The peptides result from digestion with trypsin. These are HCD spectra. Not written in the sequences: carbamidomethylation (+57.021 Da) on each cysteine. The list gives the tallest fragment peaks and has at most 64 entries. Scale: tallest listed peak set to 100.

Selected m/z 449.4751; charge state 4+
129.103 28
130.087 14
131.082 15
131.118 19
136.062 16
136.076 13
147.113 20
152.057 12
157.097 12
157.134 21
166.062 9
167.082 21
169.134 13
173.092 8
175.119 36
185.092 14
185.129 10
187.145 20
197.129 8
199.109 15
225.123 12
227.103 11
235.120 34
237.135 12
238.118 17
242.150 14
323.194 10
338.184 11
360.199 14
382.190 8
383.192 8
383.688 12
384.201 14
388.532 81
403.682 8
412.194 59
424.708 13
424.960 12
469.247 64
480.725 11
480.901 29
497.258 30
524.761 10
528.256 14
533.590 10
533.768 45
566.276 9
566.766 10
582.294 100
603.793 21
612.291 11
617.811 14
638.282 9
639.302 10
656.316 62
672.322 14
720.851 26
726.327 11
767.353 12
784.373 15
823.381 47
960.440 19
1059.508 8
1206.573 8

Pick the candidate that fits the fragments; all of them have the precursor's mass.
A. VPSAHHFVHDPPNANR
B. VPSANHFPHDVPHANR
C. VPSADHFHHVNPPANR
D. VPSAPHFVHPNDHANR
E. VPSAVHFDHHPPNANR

D = VPSAPHFVHPNDHANR. Matched b and y ions by option: 6 for A, 8 for B, 6 for C, 17 for D and 6 for E.

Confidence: very strong
Fragment matches:
* 175.119 = y1
* 360.199 = y3
* 497.258 = y4
* 612.291 = y5
* 726.327 = y6
* 823.381 = y7
* 412.194 = y7^2+
* 960.440 = y8
* 480.725 = y8^2+
* 1059.508 = y9
* 1206.573 = y10
* 603.793 = y10^2+
* 672.322 = y11^2+
* 720.851 = y12^2+
* 480.901 = y12^3+
* 533.590 = y14^3+
* 424.708 = y15^4+
* 197.129 = b2
* 403.682 = y7-17^2+
* 169.134 = a2
* 382.190 = PHF internal
* 384.201 = HFV internal
* 424.960 = y15^4+ 13C